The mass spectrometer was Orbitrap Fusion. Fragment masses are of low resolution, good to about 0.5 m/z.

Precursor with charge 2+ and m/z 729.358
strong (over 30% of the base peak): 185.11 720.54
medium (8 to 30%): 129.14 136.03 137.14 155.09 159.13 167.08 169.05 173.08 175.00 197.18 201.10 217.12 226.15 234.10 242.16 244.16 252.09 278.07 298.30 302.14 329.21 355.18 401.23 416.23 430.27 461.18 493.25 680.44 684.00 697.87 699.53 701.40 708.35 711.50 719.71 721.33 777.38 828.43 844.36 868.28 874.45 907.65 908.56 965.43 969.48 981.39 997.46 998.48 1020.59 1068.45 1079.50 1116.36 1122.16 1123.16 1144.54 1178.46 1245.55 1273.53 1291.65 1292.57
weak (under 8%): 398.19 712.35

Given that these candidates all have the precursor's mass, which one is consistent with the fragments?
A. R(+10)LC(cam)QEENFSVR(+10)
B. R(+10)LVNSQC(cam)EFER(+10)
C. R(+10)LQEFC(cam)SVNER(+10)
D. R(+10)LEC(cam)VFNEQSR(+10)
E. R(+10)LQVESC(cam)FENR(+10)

R(+10)LVNSQC(cam)EFER(+10) (B).

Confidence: very high
Ions assigned: 167.08 -> y1-H2O, 185.11 -> y1, 252.09 -> a2, 461.18 -> y3, 493.25 -> b4, 680.44 -> a6, 708.35 -> b6, 720.54 -> parent-H2O++, 868.28 -> b7, 965.43 -> y7, 969.48 -> a8, 997.46 -> b8, 998.48 -> b8 isotope, 1079.50 -> y8, 1144.54 -> b9, 1178.46 -> y9, 1245.55 -> a10, 1273.53 -> b10, 1291.65 -> y10, 1292.57 -> y10 isotope